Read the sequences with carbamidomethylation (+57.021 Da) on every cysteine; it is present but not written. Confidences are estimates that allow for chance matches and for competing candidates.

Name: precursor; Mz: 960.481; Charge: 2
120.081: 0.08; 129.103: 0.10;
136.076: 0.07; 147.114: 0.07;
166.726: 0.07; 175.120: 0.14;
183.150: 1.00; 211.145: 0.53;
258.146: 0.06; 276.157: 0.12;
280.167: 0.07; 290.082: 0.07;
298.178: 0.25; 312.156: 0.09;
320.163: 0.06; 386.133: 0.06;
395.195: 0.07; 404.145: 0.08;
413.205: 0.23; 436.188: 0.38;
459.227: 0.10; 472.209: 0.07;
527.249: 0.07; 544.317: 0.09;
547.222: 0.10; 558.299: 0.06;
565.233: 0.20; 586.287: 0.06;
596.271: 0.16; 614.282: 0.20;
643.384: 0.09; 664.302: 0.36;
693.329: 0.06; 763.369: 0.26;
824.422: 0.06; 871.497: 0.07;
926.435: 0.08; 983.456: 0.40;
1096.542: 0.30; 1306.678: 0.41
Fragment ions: 147.11 is y(1), 276.16 is y(2), 436.19 is y(3), 565.23 is y(4), 664.30 is y(5), 763.37 is y(6), 926.44 is y(7), 983.46 is y(8), 1096.54 is y(9), 1306.68 is y(11), 211.15 is b(2), 298.18 is b(3), 413.21 is b(4), 527.25 is b(6), 614.28 is b(7), 824.42 is b(9), 129.10 is y(1)-H2O, 258.15 is y(2)-H2O, 547.22 is y(4)-H2O, 280.17 is b(3)-H2O, 395.20 is b(4)-H2O, 596.27 is b(7)-H2O, 693.33 is b(8)-H2O, 183.15 is a(2), 586.29 is a(7), 290.08 is int(EC), 320.16 is int(GYV), 544.32 is int(PILGY), 643.38 is int(PILGYV), 136.08 is Y immonium
Best match: PLSDGGSPILGYVVECQ[Deamidated]K (0.99)
Monoisotopic mass: 1918.9346 Da
Matched intensity: 88%
Protein's organism: Homo sapiens
Precursor neutral mass: 1918.947 Da

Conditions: Sample origin: Homo sapiens. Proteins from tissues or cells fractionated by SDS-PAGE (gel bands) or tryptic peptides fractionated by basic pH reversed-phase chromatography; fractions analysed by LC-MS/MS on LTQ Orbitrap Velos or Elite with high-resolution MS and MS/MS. Sample details: clinical group: histologically normal; time: adult; material: heart; extract: basic reversed-phase peptide fractionation; method: basic reversed-phase fractionation, LTQ Orbitrap Velos; fraction: 22. The digesting enzyme was trypsin. The spectra were recorded with HCD fragmentation.